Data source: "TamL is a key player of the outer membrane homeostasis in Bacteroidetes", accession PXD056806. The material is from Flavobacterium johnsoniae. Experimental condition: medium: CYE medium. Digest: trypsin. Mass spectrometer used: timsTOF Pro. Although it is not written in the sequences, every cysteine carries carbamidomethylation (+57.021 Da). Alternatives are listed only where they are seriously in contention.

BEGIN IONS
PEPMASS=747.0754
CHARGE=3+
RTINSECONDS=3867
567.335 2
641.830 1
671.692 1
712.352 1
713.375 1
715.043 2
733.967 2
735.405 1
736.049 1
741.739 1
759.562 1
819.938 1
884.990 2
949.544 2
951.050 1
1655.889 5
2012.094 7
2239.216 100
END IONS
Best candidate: INDKLSQDRANAVLNALVER [60%]; or other [40%]
Ions assigned:
m/z 1655.889: y15
m/z 884.990: y16^2
m/z 2012.094: y18
m/z 713.375: b13^2
m/z 819.938: y15-NH3^2
m/z 2239.216: p